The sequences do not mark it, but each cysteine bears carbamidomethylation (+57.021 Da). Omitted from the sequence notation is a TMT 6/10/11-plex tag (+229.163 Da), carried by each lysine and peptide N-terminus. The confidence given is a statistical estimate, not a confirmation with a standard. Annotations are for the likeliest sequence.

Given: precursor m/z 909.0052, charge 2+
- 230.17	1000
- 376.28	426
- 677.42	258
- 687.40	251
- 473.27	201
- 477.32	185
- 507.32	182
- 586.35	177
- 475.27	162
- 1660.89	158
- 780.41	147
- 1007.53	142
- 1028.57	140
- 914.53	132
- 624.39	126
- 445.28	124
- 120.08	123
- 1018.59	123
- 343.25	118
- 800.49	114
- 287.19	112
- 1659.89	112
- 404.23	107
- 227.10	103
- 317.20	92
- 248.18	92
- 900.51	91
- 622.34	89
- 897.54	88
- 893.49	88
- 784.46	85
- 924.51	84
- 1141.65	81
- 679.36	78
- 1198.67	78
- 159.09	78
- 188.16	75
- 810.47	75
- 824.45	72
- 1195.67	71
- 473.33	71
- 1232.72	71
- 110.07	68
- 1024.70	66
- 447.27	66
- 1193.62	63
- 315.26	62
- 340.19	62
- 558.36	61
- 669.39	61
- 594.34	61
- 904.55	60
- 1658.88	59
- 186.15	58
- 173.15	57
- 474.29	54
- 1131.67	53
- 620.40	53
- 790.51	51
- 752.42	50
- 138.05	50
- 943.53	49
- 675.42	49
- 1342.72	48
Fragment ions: y1 376.28; y2 477.32; y3 624.39; y4 810.47; y5 924.51; y8 1195.67; y9 1342.72; b1 317.20; b2 404.23; b3 475.27; b4 622.34; b5 679.36; b6 780.41; b7 893.49; b8 1007.53; b9 1193.62; a3 447.27; a4 594.34; imm(F) 120.08; imm(W) 159.09; tag ion 230.17
Potential peptides: {"SSAFGTLNWFTK": "firm"}
Modified residues: only the fixed ones
Calculated monoisotopic mass: 1815.9925 Da
Matched intensity: 44%
Cleavages seen: 11 of 11
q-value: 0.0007
From protein: Anoctamin-6 (ANO6, Q4KMQ2)
Order not fixed by the main ion series: none
Likely interfering peptide: GWLTINNIGIMK (2+, m/z 909.54): b2 473.27; y2 507.32; b3 586.35; y3 620.40; y4 677.42; b4 687.40; y5 790.51; b5 800.49; y6 904.55; b6 914.53; y7 1018.59; b7 1028.57; b8 1141.65; y9 1232.72

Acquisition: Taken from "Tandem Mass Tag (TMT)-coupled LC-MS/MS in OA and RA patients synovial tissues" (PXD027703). Material from Homo sapiens was analysed. Proteolysis: trypsin. Spectra from Q Exactive, fragmentation method HCD.